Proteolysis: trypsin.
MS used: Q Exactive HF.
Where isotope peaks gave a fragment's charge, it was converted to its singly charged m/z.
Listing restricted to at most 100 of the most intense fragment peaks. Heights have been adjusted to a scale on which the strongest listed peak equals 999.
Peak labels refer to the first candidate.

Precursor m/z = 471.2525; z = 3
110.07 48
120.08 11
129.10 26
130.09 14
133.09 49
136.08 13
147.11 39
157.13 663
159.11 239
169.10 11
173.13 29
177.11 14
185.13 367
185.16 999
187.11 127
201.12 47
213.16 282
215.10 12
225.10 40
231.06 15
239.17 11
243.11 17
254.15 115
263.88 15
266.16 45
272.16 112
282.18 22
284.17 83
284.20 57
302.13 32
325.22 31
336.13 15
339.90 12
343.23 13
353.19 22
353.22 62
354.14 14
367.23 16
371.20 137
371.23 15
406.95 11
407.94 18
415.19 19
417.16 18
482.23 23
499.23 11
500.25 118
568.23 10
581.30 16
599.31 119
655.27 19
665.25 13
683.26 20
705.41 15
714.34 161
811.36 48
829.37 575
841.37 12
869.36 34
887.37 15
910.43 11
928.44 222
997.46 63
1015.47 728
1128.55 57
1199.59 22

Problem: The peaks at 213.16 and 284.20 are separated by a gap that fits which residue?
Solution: The gap is 71.04, which matches alanine (A), residue mass 71.04.

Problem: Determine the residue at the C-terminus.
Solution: K = lysine.

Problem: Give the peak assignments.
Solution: 110.07 = immonium H, 129.10 = y1-H2O, 130.09 = y1-NH3, 147.11 = y1, 157.13 = internal IA-CO, 159.11 = internal SV-CO, 169.10 = internal SV-H2O, 173.13 = internal LS-CO, 185.13 = internal IA, 185.16 = a2, 187.11 = internal SV, 201.12 = internal LS, 213.16 = b2, 215.10 = internal VD, 225.10 = internal SH, 231.06 = internal DD, 254.15 = internal ALS-H2O, 266.16 = y2-H2O, 272.16 = internal ALS, 284.17 = y2, 284.20 = b3, 302.13 = internal SVD, 336.13 = internal ESH-H2O, 353.19 = y3-H2O, 354.14 = internal ESH, 371.20 = y3, 371.23 = internal ALSV, 415.19 = y7^2, 417.16 = internal SVDD, 482.23 = y4-H2O, 499.23 = y9-H2O^2, 500.25 = y4, 581.30 = y5-H2O, 599.31 = y5, 714.34 = y6, 811.36 = y7-H2O, 829.37 = y7, 910.43 = y8-H2O, 928.44 = y8, 997.46 = y9-H2O, 1015.47 = y9, 1128.55 = y10, 1199.59 = y11

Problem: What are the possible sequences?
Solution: VIALSVDDVESHK (confident, 99%)

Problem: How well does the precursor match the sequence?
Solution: The m/z calculates to 471.2524, so the error is +0.1 ppm.